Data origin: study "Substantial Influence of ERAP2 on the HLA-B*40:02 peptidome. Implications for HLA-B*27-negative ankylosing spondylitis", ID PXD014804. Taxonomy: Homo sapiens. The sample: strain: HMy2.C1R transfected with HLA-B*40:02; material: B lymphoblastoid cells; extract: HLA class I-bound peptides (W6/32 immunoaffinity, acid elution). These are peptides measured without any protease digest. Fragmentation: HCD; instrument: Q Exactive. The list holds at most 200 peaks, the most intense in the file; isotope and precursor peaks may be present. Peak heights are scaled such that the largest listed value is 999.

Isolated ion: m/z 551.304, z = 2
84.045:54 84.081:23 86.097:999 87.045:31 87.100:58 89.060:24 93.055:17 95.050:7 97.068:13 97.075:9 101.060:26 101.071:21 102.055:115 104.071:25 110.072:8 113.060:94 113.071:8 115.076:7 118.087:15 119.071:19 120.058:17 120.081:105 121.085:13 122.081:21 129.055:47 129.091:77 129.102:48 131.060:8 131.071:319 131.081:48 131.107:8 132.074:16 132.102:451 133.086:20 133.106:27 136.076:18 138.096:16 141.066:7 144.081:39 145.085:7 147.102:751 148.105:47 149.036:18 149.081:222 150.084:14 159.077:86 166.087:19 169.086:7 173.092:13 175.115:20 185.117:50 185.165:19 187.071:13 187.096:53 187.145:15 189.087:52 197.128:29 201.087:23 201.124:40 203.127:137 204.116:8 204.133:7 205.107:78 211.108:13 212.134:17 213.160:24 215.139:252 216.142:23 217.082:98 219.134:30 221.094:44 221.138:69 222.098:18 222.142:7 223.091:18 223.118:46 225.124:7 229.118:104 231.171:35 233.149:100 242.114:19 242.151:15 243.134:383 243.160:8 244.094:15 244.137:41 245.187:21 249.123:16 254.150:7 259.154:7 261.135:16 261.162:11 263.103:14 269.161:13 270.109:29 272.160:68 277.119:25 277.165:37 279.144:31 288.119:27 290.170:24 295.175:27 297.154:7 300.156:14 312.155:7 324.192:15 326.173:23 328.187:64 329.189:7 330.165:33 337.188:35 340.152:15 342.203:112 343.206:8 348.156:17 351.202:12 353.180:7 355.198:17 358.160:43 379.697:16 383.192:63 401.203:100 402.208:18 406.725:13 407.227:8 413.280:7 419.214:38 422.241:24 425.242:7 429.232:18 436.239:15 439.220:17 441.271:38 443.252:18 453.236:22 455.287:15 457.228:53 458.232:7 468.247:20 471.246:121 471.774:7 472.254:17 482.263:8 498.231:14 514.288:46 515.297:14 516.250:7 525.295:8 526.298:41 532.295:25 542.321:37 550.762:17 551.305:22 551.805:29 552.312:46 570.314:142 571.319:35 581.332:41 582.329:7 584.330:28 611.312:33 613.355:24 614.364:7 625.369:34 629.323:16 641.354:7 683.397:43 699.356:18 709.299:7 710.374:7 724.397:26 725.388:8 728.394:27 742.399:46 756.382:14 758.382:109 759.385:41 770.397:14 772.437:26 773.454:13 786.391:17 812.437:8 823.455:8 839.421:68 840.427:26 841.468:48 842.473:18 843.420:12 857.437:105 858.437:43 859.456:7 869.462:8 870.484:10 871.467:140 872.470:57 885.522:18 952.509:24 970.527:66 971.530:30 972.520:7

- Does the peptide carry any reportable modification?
  No modifications to list.

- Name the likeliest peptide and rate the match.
  LEVEVIEGTL
Est. probability: 99%

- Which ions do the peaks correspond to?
  84.045 E-H2O immonium
86.097 L/I immonium
87.100 L/I immonium+i
102.055 E immonium
131.081 int(GT-CO)
132.102 y1
133.106 y1+i
141.066 int(GT-H2O)
159.077 int(GT)
185.165 int(VI-CO)
187.071 int(EG)
201.124 int(EV-CO)
211.108 int(EV-H2O)
213.160 int(VI)
215.139 a2
216.142 a2+i
225.124 b2-H2O
229.118 int(EV)
233.149 y2
243.134 b2
244.137 b2+i
270.109 int(EGT-H2O)
272.160 y3-H2O
288.119 int(EGT)
290.170 y3
300.156 int(IEG)
324.192 b3-H2O
328.187 int(VEV)
329.189 int(VEV)+i
340.152 int(EVE-H2O)
342.203 b3
343.206 b3+i
358.160 int(EVE)
401.203 y4-H2O
402.208 y4-H2O+i
419.214 y4
441.271 int(VEVI)
443.252 a4
453.236 b4-H2O
457.228 int(EVEV)
458.232 int(EVEV)+i
471.246 b4
514.288 y5-H2O
532.295 y5
542.321 a5
551.305 prec^2
551.805 prec^2+i
570.314 b5
571.319 b5+i
613.355 y6-H2O
614.364 y6-H2O+i
683.397 b6
742.399 y7-H2O
812.437 b7
841.468 y8-H2O
842.473 y8-H2O+i
869.462 b8
952.509 b9-H2O